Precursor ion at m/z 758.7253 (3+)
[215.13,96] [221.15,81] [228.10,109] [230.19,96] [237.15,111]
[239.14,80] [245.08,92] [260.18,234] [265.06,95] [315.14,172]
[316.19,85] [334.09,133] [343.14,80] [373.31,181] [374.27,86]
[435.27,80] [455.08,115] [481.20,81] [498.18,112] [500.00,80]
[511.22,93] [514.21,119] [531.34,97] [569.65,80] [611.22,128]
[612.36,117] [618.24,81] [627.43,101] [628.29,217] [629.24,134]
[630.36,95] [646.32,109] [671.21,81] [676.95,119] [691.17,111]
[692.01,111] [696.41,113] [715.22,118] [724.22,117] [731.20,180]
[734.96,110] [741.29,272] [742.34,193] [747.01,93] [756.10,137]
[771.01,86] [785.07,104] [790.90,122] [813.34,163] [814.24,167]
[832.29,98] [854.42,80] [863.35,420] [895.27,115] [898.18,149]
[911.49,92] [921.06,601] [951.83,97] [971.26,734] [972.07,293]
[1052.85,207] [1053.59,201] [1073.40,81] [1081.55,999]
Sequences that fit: {"LGYTDVDEWREWLTHILK": "99%"}
Modifications: none; Elemental formula: C106H156N26O30; Theoretical neutral mass: 2273.1481 Da; Intensity explained: 27%; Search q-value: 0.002; Source protein: Probable tRNA-dihydrouridine synthase 2 (dus2, O31546); Taxon: Bacillus subtilis; Neutral mass: 2273.154 Da; Order taken from the database: L1-G2, E8-R10, E11-L13, T14-H15, L17-K18
Peaks accounted for:
[215.13,96][?] [221.15,81][?] [228.10,109][?] [230.19,96][?] [237.15,111][?]
[239.14,80][?] [245.08,92][?] [260.18,234][y2] [265.06,95][?] [315.14,172][?]
[316.19,85][?] [334.09,133][b3] [343.14,80][?] [373.31,181][y3] [374.27,86][?]
[435.27,80][b4] [455.08,115][?] [481.20,81][?] [498.18,112][?] [500.00,80][?]
[511.22,93][?] [514.21,119][?] [531.34,97][b9-H2O^2] [569.65,80][?] [611.22,128][y5]
[612.36,117][?] [618.24,81][b10^2] [627.43,101][?] [628.29,217][?] [629.24,134][?]
[630.36,95][?] [646.32,109][?] [671.21,81][?] [676.95,119][?] [691.17,111][?]
[692.01,111][?] [696.41,113][?] [715.22,118][?] [724.22,117][?] [731.20,180][?]
[734.96,110][?] [741.29,272][?] [742.34,193][?] [747.01,93][?] [756.10,137][y11^2]
[771.01,86][?] [785.07,104][?] [790.90,122][?] [813.34,163][y12^2] [814.24,167][?]
[832.29,98][b13^2] [854.42,80][?] [863.35,420][y13^2] [895.27,115][?] [898.18,149][?]
[911.49,92][?] [921.06,601][?] [951.83,97][?] [971.26,734][y15^2] [972.07,293][?]
[1052.85,207][y16^2] [1053.59,201][?] [1073.40,81][?] [1081.55,999][?]

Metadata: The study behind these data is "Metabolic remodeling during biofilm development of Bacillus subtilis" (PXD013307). The sample analysed here came from Bacillus subtilis subsp. subtilis NCIB 3610 = ATCC 6051 = DSM 10. Conditions of this sample: strain: NCIB 3610; material: pellicle biofilm cells; time: 28 h. The peptides come from proteins digested with trypsin. Fragment ions were generated by HCD. Fragment tolerance: 0.5 m/z.